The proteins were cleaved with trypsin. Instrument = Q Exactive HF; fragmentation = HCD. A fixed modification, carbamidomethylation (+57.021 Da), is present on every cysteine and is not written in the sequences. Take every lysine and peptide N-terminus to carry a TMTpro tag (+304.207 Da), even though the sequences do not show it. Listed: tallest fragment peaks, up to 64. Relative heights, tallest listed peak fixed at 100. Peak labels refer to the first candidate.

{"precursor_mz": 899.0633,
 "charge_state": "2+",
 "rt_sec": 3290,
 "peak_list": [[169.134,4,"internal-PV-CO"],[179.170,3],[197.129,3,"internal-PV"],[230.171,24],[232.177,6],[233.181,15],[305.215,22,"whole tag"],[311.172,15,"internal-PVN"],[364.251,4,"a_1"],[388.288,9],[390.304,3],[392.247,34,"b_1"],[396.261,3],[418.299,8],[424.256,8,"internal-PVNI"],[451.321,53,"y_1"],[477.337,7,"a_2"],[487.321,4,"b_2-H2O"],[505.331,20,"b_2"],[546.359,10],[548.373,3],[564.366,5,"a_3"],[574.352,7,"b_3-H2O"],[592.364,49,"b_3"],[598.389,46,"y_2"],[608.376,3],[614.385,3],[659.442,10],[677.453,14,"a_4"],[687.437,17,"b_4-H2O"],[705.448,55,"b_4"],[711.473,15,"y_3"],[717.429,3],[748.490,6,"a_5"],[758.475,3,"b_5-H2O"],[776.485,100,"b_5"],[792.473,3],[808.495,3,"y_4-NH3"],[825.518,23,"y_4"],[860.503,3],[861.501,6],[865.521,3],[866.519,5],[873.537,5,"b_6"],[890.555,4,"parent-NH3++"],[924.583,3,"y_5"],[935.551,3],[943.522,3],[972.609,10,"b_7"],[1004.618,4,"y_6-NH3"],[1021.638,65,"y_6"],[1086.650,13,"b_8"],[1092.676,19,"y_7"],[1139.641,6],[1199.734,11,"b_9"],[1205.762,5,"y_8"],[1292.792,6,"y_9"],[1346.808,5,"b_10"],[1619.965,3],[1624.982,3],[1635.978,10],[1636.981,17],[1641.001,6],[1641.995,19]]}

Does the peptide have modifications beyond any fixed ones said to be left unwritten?
No, none.

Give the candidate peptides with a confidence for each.
SLSLAPVNIFK (high)

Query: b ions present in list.
b1, b2, b3, b4, b5, b6, b7, b8, b9 and b10.

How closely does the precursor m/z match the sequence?
The error is +3.5 ppm relative to the theoretical m/z of 899.0601.

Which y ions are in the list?
y1, y2, y3, y4, y5, y6, y7, y8 and y9.